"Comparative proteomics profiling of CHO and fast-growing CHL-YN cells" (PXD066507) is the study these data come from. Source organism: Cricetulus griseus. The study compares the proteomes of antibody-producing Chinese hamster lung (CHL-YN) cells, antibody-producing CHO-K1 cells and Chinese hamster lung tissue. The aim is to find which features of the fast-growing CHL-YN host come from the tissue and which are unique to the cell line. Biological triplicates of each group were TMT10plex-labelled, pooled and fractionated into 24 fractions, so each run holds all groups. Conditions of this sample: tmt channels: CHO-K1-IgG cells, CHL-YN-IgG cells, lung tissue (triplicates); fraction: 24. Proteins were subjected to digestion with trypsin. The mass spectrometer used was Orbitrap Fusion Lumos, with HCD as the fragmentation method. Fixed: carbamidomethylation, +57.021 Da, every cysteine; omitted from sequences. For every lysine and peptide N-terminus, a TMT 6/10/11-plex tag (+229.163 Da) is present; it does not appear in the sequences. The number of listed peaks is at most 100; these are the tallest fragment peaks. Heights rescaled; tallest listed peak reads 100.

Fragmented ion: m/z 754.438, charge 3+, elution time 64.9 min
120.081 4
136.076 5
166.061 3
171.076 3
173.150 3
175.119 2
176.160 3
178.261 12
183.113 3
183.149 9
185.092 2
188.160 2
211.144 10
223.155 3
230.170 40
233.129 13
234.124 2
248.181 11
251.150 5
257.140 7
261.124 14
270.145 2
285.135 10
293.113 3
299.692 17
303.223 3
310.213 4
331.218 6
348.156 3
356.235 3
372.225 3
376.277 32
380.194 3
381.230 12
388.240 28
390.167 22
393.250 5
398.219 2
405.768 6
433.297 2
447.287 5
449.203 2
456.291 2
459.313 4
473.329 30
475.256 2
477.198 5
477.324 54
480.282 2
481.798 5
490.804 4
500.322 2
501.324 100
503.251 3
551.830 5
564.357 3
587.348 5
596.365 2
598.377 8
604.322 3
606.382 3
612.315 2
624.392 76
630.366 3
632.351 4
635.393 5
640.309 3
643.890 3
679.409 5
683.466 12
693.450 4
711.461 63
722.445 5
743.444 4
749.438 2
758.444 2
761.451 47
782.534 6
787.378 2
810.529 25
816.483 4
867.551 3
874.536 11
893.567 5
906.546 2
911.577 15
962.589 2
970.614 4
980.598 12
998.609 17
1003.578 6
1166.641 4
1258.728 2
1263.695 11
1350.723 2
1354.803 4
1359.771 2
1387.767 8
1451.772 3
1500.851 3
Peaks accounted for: {"376.28": "y1 +K", "477.32": "y2 +T", "624.39": "y3 +F", "761.45": "y4 +H", "381.23": "y4^2+", "874.54": "y5 +I", "1003.58": "y6 +E", "1166.64": "y7 +Y", "1263.70": "y8 +P", "632.35": "y8^2+", "1350.72": "y9 +S", "1451.77": "y10 +T", "331.22": "b1 +T", "388.24": "b2 +G", "501.32": "b3 +I", "598.38": "b4 +P", "711.46": "b5 +I", "810.53": "b6 +V", "911.58": "b7 +T", "998.61": "b8 +S", "1258.73": "b10 +PY", "1387.77": "b11 +E", "1500.85": "b12 +I", "459.31": "y2-18", "606.38": "y3-18", "743.44": "y4-18", "372.23": "y4-18^2+", "693.45": "b5-18", "893.57": "b7-18", "980.60": "b8-18", "303.22": "a1", "473.33": "a3", "683.47": "a5", "782.53": "a6", "970.61": "a8", "1359.77": "a11", "183.15": "internal IP-28", "185.09": "internal SP", "211.14": "internal IP", "223.16": "internal IH-28", "233.13": "internal PY-28", "251.15": "internal IH", "257.14": "internal HF-28", "261.12": "internal PY", "285.14": "internal HF", "293.11": "internal YE", "310.21": "internal PIV", "348.16": "internal SPY", "380.19": "internal EIH", "390.17": "internal PYE", "398.22": "internal IHF", "449.20": "internal TSPY", "477.20": "internal SPYE", "503.25": "internal PYEI", "640.31": "internal PYEIH", "787.38": "internal PYEIHF", "120.08": "immonium F", "136.08": "immonium Y", "230.17": "whole tag"}
Peptide: TGIPIVTSPYEIHFTK
Reliability: 0.99
Modified residues: only the fixed ones
Molecular formula: C101[13C]8H171N21[15N]2O28
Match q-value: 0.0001
Residues the ladder does not order: none